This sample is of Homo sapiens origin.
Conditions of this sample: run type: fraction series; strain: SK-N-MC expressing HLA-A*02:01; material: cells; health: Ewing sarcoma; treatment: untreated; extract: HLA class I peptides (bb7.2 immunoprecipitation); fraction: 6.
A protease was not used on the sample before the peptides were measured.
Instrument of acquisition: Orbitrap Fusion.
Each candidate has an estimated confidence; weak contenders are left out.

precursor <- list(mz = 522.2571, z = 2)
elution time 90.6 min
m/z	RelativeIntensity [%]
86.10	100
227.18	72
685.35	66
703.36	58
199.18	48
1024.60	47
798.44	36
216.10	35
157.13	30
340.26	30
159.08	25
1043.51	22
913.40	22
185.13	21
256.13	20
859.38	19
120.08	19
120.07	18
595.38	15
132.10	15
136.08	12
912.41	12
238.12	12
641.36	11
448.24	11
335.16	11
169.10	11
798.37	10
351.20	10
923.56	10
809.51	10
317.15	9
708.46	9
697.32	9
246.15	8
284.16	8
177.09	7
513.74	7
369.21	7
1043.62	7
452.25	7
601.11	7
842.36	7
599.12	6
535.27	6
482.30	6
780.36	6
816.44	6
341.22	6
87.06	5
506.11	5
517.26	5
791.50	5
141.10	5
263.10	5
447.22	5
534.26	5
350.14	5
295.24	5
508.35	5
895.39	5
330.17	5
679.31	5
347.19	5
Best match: ALFDSYTNL (99%)
Chemical formula: C48H70N10O16 | Calculated monoisotopic mass: 1042.4971 Da | Precursor mass error: +2.4 ppm | Protein match: Abl interactor 2 (ABI2, Q9NYB9) | Residues: 18-26 | Organism: Homo sapiens | Precursor neutral mass: 1042.500 Da | Residues whose order the peaks leave open: A1-L2, F3-D4
Identified fragments:
86.10  immonium L/I
157.13  a2
1043.51  prec
185.13  b2
859.38  y7
120.08  immonium F
132.10  y1
136.08  immonium Y
912.41  b8
798.37  b7
697.32  b6
246.15  y2
513.74  prec-NH3++
842.36  y7-NH3
780.36  b7-H2O
87.06  immonium N
447.22  b4
534.26  b5
350.14  FDS internal
895.39  b8-NH3
330.17  y3-NH3
679.31  b6-H2O
347.19  y3